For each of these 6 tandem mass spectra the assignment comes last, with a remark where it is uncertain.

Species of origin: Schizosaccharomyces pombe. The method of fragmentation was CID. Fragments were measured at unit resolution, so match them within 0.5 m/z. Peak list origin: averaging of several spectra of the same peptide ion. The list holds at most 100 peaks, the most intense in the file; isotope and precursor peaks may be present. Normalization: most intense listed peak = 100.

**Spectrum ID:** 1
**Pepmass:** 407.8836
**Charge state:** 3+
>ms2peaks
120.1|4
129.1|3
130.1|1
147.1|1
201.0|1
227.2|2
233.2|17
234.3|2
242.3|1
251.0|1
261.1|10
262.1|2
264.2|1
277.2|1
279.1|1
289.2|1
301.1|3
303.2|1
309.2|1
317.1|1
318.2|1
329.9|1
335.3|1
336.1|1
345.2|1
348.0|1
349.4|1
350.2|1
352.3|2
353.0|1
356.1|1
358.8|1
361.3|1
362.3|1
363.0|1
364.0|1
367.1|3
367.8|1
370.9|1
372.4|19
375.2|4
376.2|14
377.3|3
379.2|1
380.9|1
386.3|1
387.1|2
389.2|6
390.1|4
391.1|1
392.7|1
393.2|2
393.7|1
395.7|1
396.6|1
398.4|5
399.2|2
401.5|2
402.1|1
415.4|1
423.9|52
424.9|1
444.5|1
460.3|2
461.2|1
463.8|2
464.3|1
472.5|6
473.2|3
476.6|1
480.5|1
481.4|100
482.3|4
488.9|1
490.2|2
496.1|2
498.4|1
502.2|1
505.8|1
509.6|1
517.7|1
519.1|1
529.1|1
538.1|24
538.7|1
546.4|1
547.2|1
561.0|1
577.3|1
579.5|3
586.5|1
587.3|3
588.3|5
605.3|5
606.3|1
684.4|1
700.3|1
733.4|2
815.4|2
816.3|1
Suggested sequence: FLDLKDDIDK
Reliability: very high, 99%
Elemental formula: C55H88N12O19
Calculated mass: 1220.6289 Da
Taxon: Schizosaccharomyces pombe
Residues whose order the peaks leave open: F1-L2, L4-K5, I8-K10
Ion assignments: {"375.2": "y3", "605.3": "y5", "423.9": "y7++", "481.4": "y8++", "261.1": "b2", "376.2": "b3", "129.1": "y1-H2O", "473.2": "y4-NH3", "587.3": "y5-H2O", "588.3": "y5-NH3", "233.2": "a2", "538.1": "y9++ or b9++", "377.3": "b3 13C", "606.3": "y5 13C"}

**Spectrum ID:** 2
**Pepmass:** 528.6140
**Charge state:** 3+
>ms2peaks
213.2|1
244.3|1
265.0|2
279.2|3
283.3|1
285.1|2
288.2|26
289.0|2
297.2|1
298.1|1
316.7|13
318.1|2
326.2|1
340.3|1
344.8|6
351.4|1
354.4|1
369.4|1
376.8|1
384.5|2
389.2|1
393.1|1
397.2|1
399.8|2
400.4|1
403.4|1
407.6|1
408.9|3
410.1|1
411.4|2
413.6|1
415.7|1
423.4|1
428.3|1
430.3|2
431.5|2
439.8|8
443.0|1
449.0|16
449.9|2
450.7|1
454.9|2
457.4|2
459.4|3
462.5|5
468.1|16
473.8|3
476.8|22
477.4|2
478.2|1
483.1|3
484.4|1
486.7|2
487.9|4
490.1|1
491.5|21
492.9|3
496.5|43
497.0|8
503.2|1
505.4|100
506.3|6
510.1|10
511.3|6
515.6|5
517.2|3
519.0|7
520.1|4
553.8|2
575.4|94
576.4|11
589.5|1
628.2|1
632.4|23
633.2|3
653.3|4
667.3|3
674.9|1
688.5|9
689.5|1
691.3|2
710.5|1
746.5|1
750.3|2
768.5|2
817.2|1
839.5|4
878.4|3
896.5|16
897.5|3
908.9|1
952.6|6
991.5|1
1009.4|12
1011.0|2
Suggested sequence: GEDDLTHKLSDIIK
Reliability: moderate, 80%
Ion assignments: {"575.4": "y5", "288.2": "y5++", "688.5": "y6", "344.8": "y6++", "408.9": "y7++", "510.1": "y13+++", "768.5": "b7", "896.5": "b8", "449.0": "b8++", "1009.4": "b9", "505.4": "b9++", "496.5": "b9-H2O++", "576.4": "y5 13C", "689.5": "y6 13C", "897.5": "b8 13C"}

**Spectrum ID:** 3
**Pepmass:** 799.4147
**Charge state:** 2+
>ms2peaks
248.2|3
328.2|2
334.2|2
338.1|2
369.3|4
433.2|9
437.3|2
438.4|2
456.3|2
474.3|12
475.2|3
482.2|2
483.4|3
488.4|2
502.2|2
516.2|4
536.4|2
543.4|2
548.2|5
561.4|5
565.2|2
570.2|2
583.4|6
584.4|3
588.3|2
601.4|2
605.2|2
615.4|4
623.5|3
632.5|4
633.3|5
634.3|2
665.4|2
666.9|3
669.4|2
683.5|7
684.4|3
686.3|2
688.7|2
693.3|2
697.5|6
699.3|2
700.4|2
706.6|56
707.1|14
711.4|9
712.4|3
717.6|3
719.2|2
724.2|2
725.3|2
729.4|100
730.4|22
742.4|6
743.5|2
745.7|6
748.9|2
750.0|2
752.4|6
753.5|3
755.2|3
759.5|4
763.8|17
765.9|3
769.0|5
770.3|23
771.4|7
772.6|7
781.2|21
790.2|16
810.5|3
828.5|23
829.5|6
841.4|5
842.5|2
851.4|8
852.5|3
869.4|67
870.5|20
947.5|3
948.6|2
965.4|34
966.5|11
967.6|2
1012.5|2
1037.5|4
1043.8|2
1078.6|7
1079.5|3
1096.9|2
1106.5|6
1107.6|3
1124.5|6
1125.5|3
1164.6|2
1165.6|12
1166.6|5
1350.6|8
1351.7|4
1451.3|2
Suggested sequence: ADFVSLHVPASPETK
Reliability: very high, 99%
Elemental formula: C72H112N18O23
Calculated mass: 1596.8148 Da
Taxon: Schizosaccharomyces pombe
Residues whose order the peaks leave open: P12-E13, T14-K15
Ion assignments: {"248.2": "y2", "474.3": "y4", "561.4": "y5", "729.4": "y7", "828.5": "y8", "965.4": "y9", "1078.6": "y10", "1165.6": "y11", "706.6": "y13++", "763.8": "y14++", "334.2": "b3", "433.2": "b4", "633.3": "b6", "770.3": "b7", "869.4": "b8", "966.5": "b9", "1037.5": "b10", "1124.5": "b11", "1350.6": "b13", "456.3": "y4-H2O", "711.4": "y7-H2O", "810.5": "y8-H2O", "947.5": "y9-H2O", "502.2": "b5-H2O", "752.4": "b7-H2O", "851.4": "b8-H2O", "1106.5": "b11-H2O", "742.4": "a7", "841.4": "a8", "790.2": "p-H2O++", "475.2": "y4 13C", "634.3": "b6 13C", "730.4": "y7 13C", "753.5": "b7-H2O 13C", "771.4": "b7 13C", "829.5": "y8 13C", "852.5": "b8-H2O 13C", "870.5": "b8 13C", "948.6": "y9-H2O 13C", "967.6": "b9 13C", "1079.5": "y10 13C", "1107.6": "b11-H2O 13C", "1125.5": "b11 13C", "1166.6": "y11 13C", "1351.7": "b13 13C"}

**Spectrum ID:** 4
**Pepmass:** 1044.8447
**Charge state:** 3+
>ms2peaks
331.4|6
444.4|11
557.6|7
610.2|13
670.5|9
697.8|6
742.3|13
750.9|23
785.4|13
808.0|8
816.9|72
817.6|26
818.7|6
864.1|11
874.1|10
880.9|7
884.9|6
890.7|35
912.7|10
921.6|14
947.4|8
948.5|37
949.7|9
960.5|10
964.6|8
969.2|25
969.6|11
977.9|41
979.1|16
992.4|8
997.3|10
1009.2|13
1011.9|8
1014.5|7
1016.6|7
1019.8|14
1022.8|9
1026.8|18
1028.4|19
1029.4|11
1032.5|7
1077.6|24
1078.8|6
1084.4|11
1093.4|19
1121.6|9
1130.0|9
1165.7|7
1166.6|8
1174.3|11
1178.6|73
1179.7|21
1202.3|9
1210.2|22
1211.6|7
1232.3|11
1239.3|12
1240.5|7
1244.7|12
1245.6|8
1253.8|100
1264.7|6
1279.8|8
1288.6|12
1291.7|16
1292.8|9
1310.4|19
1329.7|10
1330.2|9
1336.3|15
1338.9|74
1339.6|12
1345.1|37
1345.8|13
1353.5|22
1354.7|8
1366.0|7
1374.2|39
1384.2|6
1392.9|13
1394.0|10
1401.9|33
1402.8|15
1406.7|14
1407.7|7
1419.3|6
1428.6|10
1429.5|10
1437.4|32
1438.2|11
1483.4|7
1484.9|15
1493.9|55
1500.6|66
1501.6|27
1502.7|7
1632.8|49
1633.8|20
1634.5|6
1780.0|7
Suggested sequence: AANEAGISC(+57.02)EHVNFPEDITEYDLLLAIK
Reliability: very high, 99%
Elemental formula: C138H214N34O47S
Calculated mass: 3131.5121 Da
Taxon: Schizosaccharomyces pombe
Residues whose order the peaks leave open: A1-E4, E10-H11, P15-E16
Ion assignments: {"444.4": "y4", "670.5": "y6", "785.4": "y7", "948.5": "y8", "1077.6": "y9", "1178.6": "y10", "1291.7": "y11", "1406.7": "y12", "1632.8": "y14", "816.9": "y14++", "1780.0": "y15", "890.7": "y15++", "947.4": "y16++", "997.3": "y17++", "1130.0": "y19++", "1210.2": "y20++", "1253.8": "y21++", "1310.4": "y22++", "1338.9": "y23++", "1374.2": "y24++", "1353.5": "b13", "1500.6": "b14", "750.9": "b14++", "864.1": "b16++", "921.6": "b17++", "977.9": "b18++", "1028.4": "b19++", "1093.4": "b20++", "1232.3": "b22++", "1288.6": "b23++", "1345.1": "b24++", "1401.9": "b25++", "1437.4": "b26++", "1493.9": "b27++", "808.0": "y14-H2O++", "1244.7": "y21-H2O++", "1329.7": "y23-H2O++", "610.2": "b7-NH3", "742.3": "b14-NH3++ or b14-H2O++", "1084.4": "b20-NH3++ or b20-H2O++", "1428.6": "b26-NH3++ or b26-H2O++", "1179.7": "y10 13C", "1292.8": "y11 13C", "1354.7": "b13 13C", "1407.7": "y12 13C", "1501.6": "b14 13C", "1633.8": "y14 13C"}

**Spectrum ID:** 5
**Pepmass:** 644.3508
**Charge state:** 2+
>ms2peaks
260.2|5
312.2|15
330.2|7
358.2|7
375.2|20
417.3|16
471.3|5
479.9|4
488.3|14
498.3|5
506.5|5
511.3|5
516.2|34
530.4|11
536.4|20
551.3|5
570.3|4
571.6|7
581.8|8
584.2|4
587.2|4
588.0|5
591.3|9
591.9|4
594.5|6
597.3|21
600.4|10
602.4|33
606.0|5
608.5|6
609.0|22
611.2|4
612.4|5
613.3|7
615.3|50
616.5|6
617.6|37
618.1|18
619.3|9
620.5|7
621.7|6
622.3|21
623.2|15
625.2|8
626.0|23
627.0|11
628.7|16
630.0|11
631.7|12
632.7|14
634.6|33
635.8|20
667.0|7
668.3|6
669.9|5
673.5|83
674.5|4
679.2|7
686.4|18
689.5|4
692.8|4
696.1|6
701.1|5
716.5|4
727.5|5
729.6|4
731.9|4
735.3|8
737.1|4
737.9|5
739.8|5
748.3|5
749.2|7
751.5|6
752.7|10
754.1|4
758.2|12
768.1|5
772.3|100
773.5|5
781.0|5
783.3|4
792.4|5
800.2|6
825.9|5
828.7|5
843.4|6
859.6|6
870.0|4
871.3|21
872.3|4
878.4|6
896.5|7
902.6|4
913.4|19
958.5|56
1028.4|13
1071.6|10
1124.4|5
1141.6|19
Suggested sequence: DTLWVANIDLK
Reliability: very high, 99%
Elemental formula: C59H94N14O18
Calculated mass: 1286.6871 Da
Taxon: Schizosaccharomyces pombe
Residues whose order the peaks leave open: D1-T2
Ion assignments: {"260.2": "y2", "375.2": "y3", "488.3": "y4", "602.4": "y5", "673.5": "y6", "772.3": "y7", "958.5": "y8", "1071.6": "y9", "536.4": "y9++", "330.2": "b3", "516.2": "b4", "615.3": "b5", "686.4": "b6", "913.4": "b8", "1028.4": "b9", "1141.6": "b10", "358.2": "y3-NH3", "312.2": "b3-H2O", "498.3": "b4-H2O", "597.3": "b5-H2O", "668.3": "b6-H2O", "783.3": "b7-NH3", "896.5": "b8-NH3", "674.5": "y6 13C"}

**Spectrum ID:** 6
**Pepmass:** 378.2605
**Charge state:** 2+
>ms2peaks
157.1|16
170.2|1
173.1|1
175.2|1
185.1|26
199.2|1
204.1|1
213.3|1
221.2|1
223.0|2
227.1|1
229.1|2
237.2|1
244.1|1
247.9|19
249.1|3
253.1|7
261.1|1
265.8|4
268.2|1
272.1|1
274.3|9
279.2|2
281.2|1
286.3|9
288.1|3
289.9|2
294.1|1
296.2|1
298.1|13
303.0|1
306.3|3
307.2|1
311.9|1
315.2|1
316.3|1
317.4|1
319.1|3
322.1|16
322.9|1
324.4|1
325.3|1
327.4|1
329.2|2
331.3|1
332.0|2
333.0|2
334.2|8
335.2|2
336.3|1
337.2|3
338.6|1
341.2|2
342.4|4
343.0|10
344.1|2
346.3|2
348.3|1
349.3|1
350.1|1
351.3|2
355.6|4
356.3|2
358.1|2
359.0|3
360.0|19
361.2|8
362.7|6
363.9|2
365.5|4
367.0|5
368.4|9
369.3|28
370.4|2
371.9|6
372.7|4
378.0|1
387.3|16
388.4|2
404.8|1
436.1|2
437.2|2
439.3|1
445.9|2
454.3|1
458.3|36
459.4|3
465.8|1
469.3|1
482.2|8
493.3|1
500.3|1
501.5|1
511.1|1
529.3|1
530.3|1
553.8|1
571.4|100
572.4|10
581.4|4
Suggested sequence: ALLALVR
Reliability: very high, 99%
Elemental formula: C35H66N10O8
Calculated mass: 754.5065 Da
Taxon: Schizosaccharomyces pombe
Residues whose order the peaks leave open: none
Ion assignments: {"274.3": "y2", "387.3": "y3", "458.3": "y4", "571.4": "y5", "286.3": "y5++", "343.0": "y6++", "185.1": "b2", "298.1": "b3", "581.4": "b6", "157.1": "a2 or y1-H2O", "388.4": "y3 13C", "459.4": "y4 13C", "572.4": "y5 13C"}